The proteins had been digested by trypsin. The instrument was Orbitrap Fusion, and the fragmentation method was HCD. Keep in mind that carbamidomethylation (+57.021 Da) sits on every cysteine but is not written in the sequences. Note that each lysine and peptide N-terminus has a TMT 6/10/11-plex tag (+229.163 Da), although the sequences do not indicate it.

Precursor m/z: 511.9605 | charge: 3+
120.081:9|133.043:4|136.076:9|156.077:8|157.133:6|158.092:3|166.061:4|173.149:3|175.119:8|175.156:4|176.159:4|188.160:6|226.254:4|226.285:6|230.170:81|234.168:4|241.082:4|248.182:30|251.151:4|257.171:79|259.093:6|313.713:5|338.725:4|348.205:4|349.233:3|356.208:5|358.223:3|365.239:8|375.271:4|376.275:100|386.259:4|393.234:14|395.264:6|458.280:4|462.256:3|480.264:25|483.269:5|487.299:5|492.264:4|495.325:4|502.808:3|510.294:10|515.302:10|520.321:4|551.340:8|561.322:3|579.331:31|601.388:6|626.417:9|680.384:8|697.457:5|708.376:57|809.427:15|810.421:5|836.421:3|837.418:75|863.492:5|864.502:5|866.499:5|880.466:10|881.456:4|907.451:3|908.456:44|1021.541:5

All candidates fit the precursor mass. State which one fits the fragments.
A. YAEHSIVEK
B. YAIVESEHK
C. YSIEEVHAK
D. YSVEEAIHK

D.

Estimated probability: 0.99
What each peak is: imm Y at 136.076, whole tag at 230.170, int EE-H2O at 241.082, int IH at 251.151, y2++ at 257.171, int EE at 259.093, y3++ at 313.713, y4++ at 349.233, a1 at 365.239, y1 at 376.275, b1 at 393.234, b2-H2O at 462.256, b2 at 480.264, y2-H2O at 495.325, a3 at 551.340, b3-H2O at 561.322, b3 at 579.331, y3 at 626.417, a4 at 680.384, y4 at 697.457, b4 at 708.376, a5 at 809.427, b5 at 837.418, a6 at 880.466, b6 at 908.456, b7 at 1021.541